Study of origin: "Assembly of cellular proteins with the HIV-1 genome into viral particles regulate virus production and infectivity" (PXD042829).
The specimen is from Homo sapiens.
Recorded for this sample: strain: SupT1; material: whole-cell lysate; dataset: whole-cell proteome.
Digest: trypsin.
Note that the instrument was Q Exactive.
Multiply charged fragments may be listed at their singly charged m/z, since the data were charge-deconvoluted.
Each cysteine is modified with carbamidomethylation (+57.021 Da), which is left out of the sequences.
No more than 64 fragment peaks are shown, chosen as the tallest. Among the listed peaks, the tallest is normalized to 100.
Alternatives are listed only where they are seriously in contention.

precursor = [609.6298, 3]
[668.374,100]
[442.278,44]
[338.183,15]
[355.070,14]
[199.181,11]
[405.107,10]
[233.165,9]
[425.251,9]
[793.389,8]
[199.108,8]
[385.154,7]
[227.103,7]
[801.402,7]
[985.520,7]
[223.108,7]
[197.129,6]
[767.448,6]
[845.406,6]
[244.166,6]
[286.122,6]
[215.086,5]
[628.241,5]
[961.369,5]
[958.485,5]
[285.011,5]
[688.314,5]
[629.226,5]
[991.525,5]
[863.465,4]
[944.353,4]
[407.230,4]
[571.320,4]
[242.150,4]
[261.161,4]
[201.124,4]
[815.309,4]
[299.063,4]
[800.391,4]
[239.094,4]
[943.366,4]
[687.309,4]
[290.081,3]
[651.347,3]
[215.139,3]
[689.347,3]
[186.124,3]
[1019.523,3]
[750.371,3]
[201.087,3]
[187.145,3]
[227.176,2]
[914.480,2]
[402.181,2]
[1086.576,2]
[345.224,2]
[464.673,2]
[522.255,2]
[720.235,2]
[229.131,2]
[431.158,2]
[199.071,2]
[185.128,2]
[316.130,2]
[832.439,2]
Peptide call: QLCEDWEVVPEPVAR, probability 0.99
Modifications: only the fixed ones
Precursor mass error: +0.4 ppm
Cleavages seen: 8 of 14
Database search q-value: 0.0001
Organism: Homo sapiens
Order not fixed by the main ion series: Q1-L2, E4-E7, V13-R15
Fragment assignments:
345.22 → y3+
442.28 → y4+
571.32 → y5+
668.37 → y6+
767.45 → y7+
242.15 → b2+
402.18 → b3+
961.37 → b7+
229.13 → y2-NH3+
425.25 → y4-NH3+
651.35 → y6-NH3+
385.15 → b3-NH3+
628.24 → b5-H2O+
629.23 → b5-NH3+
815.31 → b6-NH3+
943.37 → b7-H2O+
944.35 → b7-NH3+
197.13 → int(VP)
199.11 → int(PE-CO)
227.10 → int(PE)
290.08 → int(CE)
316.13 → int(WE)
405.11 → int(CED)
431.16 → int(EDW)